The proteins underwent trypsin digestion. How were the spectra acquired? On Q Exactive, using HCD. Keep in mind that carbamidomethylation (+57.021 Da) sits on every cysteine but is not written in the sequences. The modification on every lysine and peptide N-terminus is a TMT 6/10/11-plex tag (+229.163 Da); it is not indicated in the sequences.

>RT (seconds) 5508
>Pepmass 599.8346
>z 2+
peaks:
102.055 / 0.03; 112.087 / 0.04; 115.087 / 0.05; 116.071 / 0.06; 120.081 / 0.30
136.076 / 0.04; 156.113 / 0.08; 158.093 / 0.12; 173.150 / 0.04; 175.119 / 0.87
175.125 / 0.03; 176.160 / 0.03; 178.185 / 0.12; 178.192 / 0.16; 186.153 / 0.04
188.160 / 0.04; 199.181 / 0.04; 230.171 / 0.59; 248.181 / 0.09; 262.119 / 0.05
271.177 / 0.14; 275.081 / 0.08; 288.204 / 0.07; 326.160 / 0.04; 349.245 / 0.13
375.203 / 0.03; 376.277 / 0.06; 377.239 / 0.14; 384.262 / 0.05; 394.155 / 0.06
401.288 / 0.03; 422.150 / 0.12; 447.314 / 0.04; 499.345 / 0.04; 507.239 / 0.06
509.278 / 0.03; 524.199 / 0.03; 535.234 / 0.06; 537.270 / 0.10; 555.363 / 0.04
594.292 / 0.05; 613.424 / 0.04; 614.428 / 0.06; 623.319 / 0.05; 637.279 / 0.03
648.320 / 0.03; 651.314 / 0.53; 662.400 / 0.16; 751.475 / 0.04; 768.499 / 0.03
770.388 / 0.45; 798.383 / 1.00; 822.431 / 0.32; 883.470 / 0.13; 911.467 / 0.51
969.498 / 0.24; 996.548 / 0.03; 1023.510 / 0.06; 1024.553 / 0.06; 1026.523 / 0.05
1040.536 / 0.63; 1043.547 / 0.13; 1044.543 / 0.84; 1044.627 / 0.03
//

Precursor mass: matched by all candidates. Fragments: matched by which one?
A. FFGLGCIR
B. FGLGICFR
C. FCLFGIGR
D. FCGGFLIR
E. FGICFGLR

D, i.e. FCGGFLIR. Match counts for b and y ions: 6 for A, 4 for B, 6 for C, 12 for D and 6 for E.

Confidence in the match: 99%
Identified fragments:
- immonium R-NH3, 112.087
- immonium F, 120.081
- y1-NH3, 158.093
- y1, 175.119
- whole tag, 230.171
- internal GGF, 262.119
- y2-NH3, 271.177
- internal CGG, 275.081
- y2, 288.204
- a1, 349.245
- internal GGFL, 375.203
- b1, 377.239
- y3-NH3, 384.262
- y3, 401.288
- internal CGGF, 422.150
- a2, 509.278
- b2, 537.270
- b3, 594.292
- a4, 623.319
- b4, 651.314
- y6, 662.400
- a5, 770.388
- b5, 798.383
- y7, 822.431
- a6, 883.470
- b6, 911.467
- b7, 1024.553